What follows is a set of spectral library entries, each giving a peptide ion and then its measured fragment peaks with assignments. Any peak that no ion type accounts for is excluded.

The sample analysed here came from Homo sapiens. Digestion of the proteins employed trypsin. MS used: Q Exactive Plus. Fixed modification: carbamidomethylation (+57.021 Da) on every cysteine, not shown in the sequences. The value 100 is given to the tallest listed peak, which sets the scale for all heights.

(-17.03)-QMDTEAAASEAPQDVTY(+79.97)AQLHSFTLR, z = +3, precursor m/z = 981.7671
mz 120.080 intensity 6 "imm. F"
mz 175.118 intensity 15 "y1"
mz 189.086 intensity 7 "internal DT-CO"
mz 199.071 intensity 12 "internal DT-H2O"
mz 213.086 intensity 9 "internal TE-H2O"
mz 217.081 intensity 8 "internal DT"
mz 226.118 intensity 15 "internal PQ"
mz 231.096 intensity 10 "internal TE"
mz 243.079 intensity 10 "b2"
mz 288.117 intensity 5 "internal ASE"
mz 302.131 intensity 10 "internal TEA"
mz 341.144 intensity 29 "internal PQD"
mz 440.212 intensity 10 "internal PQDV"
mz 441.142 intensity 40 "b4-H2O"
mz 459.152 intensity 37 "b4"
mz 570.185 intensity 46 "b5-H2O"
mz 588.195 intensity 31 "b5"
mz 623.349 intensity 24 "y5"
mz 641.220 intensity 25 "b6-H2O"
mz 659.231 intensity 43 "b6"
mz 730.265 intensity 22 "b7"
mz 760.404 intensity 33 "y6"
mz 873.489 intensity 15 "y7"
mz 919.431 intensity 17 "y15-H2O++"
mz 928.436 intensity 100 "y15++"
mz 963.954 intensity 32 "y16++"
mz 1001.546 intensity 18 "y8"
mz 1071.991 intensity 10 "y18++"
mz 1315.605 intensity 17 "y10"
mz 1416.653 intensity 38 "y11"
mz 1515.727 intensity 16 "y12"
Reliability: 0.98

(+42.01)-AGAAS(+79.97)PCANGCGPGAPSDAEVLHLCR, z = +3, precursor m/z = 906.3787
mz 127.086 intensity 3 "internal GP-CO"
mz 155.081 intensity 6 "internal GP"
mz 157.097 intensity 2 "internal PS-CO"
mz 167.081 intensity 7 "internal PS-H2O"
mz 171.076 intensity 22 "b2"
mz 175.119 intensity 10 "y1"
mz 185.092 intensity 5 "internal PS"
mz 212.103 intensity 11 "internal GPG"
mz 214.118 intensity 8 "a3"
mz 226.118 intensity 8 "internal PGA"
mz 242.113 intensity 24 "b3"
mz 258.090 intensity 5 "internal PC"
mz 293.150 intensity 2 "y4++"
mz 300.119 intensity 8 "internal PSD"
mz 335.147 intensity 7 "y2"
mz 371.156 intensity 5 "internal APSD"
mz 382.171 intensity 8 "b5-H3PO4"
mz 448.236 intensity 16 "y3"
mz 479.224 intensity 7 "b6-H3PO4"
mz 499.266 intensity 6 "y8++"
mz 500.197 intensity 9 "internal PSDAE"
mz 585.292 intensity 27 "y4"
mz 639.256 intensity 8 "b7-H3PO4"
mz 648.821 intensity 72 "y11++"
mz 684.339 intensity 9 "y12++"
mz 698.376 intensity 25 "y5"
mz 710.293 intensity 6 "b8-H3PO4"
mz 761.376 intensity 19 "y14++"
mz 789.886 intensity 14 "y15++"
mz 824.334 intensity 4 "b9-H3PO4"
mz 926.488 intensity 11 "y7"
mz 955.435 intensity 6 "y18++"
mz 997.526 intensity 20 "y8"
mz 1112.547 intensity 9 "y9"
mz 1119.497 intensity 11 "y21++"
mz 1199.577 intensity 13 "y10"
mz 1296.636 intensity 100 "y11"
Reliability: 0.99

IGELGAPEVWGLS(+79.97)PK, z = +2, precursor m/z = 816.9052
mz 143.117 intensity 4 "a2"
mz 171.112 intensity 31 "b2"
mz 187.070 intensity 11 "internal GE"
mz 199.106 intensity 3 "internal PE-CO"
mz 227.101 intensity 8 "internal PE"
mz 242.148 intensity 12 "internal LGA"
mz 244.163 intensity 10 "y2"
mz 272.157 intensity 6 "a3"
mz 282.144 intensity 5 "b3-H2O"
mz 300.153 intensity 55 "b3"
mz 313.185 intensity 6 "y3-H3PO4"
mz 326.169 intensity 20 "internal PEV"
mz 357.175 intensity 8 "internal GELG"
mz 371.190 intensity 2 "internal ELGA"
mz 385.241 intensity 5 "a4"
mz 411.159 intensity 6 "y3"
mz 413.238 intensity 4 "b4"
mz 426.268 intensity 8 "y4-H3PO4"
mz 483.290 intensity 15 "y5-H3PO4"
mz 497.767 intensity 8 "y9-H3PO4++"
mz 513.303 intensity 7 "a6"
mz 523.285 intensity 4 "b6-H2O"
mz 541.293 intensity 3 "b6"
mz 546.756 intensity 10 "y9++"
mz 581.266 intensity 13 "y5"
mz 669.368 intensity 18 "y6-H3PO4"
mz 767.343 intensity 15 "y6"
mz 866.413 intensity 9 "y7"
mz 994.529 intensity 100 "y9-H3PO4"
mz 1065.567 intensity 13 "y10-H3PO4"
mz 1092.505 intensity 57 "y9"
mz 1122.587 intensity 39 "y11-H3PO4"
mz 1220.565 intensity 24 "y11"
mz 1235.673 intensity 9 "y12-H3PO4"
Reliability: 0.99

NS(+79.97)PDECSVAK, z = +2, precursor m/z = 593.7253
mz 129.102 intensity 100 "y1-H2O"
mz 130.085 intensity 36 "y1-NH3"
mz 147.113 intensity 79 "y1"
mz 184.072 intensity 61 "b2-H3PO4"
mz 218.150 intensity 47 "y2"
mz 282.048 intensity 32 "b2"
mz 404.250 intensity 16 "y4"
mz 453.204 intensity 87 "y8++"
mz 487.715 intensity 34 "y9-H3PO4++"
mz 544.732 intensity 51 "parent-H3PO4++"
mz 693.322 intensity 49 "y6"
mz 808.347 intensity 83 "y7"
mz 905.404 intensity 90 "y8"
Reliability: 0.99